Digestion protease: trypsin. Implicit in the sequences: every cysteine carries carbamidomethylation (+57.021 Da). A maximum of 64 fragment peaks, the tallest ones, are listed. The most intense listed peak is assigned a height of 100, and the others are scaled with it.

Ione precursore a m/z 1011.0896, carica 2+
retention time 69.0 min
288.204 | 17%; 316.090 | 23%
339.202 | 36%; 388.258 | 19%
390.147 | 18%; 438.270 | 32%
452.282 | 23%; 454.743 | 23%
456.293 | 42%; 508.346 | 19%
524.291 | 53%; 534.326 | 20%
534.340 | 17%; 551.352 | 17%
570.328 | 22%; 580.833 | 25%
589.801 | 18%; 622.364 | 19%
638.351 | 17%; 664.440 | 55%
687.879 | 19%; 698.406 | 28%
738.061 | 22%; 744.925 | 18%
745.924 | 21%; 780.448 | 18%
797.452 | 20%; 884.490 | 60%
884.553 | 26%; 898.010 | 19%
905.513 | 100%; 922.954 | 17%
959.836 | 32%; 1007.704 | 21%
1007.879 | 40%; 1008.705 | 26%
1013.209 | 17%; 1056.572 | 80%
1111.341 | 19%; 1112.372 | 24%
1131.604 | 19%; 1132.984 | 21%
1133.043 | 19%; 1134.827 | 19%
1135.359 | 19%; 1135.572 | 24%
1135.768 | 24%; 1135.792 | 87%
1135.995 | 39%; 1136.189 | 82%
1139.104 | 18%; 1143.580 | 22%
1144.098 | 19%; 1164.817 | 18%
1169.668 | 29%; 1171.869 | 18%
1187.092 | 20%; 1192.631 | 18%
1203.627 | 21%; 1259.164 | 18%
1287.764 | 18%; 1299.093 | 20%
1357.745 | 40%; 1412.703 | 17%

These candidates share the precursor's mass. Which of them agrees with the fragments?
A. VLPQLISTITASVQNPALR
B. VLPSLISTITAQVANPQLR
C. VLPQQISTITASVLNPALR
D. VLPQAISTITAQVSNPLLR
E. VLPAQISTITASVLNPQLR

It's A: VLPQLISTITASVQNPALR. b and y ions matched: 12 for A, 3 for B, 4 for C, 2 for D and 1 for E.

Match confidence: 0.99
Ion assignments:
* 288.204 = y2
* 339.202 = int. LPQ
* 438.270 = b4
* 456.293 = y4
* 534.326 = b5-NH3
* 551.352 = b5
* 570.328 = y5
* 664.440 = b6
* 698.406 = y6
* 780.448 = y7-NH3
* 797.452 = y7
* 884.490 = y8
* 1056.572 = y10
* 1169.668 = y11
* 1357.745 = y13